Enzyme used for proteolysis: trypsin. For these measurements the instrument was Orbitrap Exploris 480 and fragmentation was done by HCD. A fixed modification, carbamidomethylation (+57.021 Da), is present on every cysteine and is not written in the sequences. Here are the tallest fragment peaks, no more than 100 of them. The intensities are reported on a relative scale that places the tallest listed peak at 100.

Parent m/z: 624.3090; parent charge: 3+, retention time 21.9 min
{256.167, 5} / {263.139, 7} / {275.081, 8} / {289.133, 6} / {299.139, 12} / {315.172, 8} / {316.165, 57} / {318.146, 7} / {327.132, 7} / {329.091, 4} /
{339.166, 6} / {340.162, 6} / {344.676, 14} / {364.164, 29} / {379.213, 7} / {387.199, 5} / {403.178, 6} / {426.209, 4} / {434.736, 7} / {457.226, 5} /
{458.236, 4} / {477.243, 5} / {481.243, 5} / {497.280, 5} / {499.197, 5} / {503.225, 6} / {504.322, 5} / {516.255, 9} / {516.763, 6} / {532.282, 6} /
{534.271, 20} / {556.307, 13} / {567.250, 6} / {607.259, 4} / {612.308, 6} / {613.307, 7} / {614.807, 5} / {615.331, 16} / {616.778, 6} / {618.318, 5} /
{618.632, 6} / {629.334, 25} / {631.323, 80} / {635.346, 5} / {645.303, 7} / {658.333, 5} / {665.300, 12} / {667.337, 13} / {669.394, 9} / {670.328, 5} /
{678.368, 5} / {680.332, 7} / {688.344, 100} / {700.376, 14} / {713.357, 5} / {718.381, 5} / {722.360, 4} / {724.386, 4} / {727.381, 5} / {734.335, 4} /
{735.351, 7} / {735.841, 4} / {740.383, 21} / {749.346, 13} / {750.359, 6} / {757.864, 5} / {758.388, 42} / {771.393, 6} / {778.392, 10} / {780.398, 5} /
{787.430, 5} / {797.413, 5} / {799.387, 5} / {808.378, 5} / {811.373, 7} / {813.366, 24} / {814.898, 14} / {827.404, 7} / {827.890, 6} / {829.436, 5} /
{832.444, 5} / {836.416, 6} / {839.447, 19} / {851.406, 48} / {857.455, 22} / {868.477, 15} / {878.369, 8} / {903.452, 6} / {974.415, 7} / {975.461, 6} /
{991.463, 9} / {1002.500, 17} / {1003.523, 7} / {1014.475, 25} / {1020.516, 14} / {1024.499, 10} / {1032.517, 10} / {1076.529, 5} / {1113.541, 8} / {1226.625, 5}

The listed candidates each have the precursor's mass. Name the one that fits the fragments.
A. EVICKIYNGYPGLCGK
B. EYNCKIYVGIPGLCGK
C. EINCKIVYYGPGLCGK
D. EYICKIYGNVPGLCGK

Candidate C: EINCKIVYYGPGLCGK.

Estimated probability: 99%
Fragment ions:
int(VY) 263.139
int(NC) 275.081
int(CK) 289.133
int(YY-CO) 299.139
y6++ 316.165
int(YGP) 318.146
int(YY) 327.132
b3-H2O+ 339.166
y7++ 344.676
y3+ 364.164
int(NCK) 403.178
y8++ 426.209
y4+ 477.243
b4-H2O+ 499.197
y5+ 534.271
precursor-NH3+++ 618.632
y6+ 631.323
b5+ 645.303
y7+ 688.344
b6-H2O+ 740.383
b6+ 758.388
y14++ 814.898
b7-H2O+ 839.447
y8+ 851.406
b7+ 857.455
b8-H2O+ 1002.500
y9+ 1014.475
b8+ 1020.516
y10+ 1113.541
y11+ 1226.625